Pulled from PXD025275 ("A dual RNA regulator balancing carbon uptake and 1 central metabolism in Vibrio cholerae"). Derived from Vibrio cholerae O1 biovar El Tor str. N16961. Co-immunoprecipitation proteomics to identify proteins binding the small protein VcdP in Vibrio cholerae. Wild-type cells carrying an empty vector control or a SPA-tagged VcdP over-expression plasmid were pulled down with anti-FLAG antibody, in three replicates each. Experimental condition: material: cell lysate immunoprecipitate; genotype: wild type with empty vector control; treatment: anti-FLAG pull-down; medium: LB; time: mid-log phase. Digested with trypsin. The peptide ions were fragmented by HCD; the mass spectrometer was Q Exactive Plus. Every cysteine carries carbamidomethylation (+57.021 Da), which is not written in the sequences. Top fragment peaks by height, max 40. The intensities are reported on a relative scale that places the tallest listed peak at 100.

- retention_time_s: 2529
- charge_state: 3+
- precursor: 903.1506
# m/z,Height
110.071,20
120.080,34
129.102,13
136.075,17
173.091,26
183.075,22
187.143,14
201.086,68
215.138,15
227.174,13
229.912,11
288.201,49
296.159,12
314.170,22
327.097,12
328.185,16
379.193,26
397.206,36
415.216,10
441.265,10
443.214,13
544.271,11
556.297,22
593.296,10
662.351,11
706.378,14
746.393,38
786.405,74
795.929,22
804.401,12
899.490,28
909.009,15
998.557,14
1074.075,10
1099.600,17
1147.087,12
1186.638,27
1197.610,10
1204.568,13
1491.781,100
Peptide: EALTFDDVLLVPAHSTVLPNTADLR
Posterior probability: 0.99
Mods: none
Molecular formula: C121H195N31O39
Calculated monoisotopic mass: 2706.4228 Da
Cleavages seen: 13 of 24
Protein: Inosine-5'-monophosphate dehydrogenase (guaB, Q9KTW3)
Protein positions: 9-33
Protein's organism: Vibrio cholerae
Neutral mass: 2706.430 Da
Residues the ladder does not order: E1-A2, F5-V8, P12-A13, P19-D23, L24-R25
Annotation:
110.071	H immonium
120.080	F immonium
173.091	a2
183.075	b2-H2O
187.143	internal LT-CO
201.086	b2
215.138	internal LT
227.174	internal LL
288.201	y2
296.159	b3-H2O
314.170	b3
328.185	internal DVL
397.206	b4-H2O
415.216	b4
441.265	internal DVLL
443.214	internal DDVL
544.271	b5-H2O
662.351	y12++
746.393	y14++
786.405	y7
795.929	y15++
899.490	y8
909.009	y17++
998.557	y9
1099.600	y10
1186.638	y11
1491.781	y14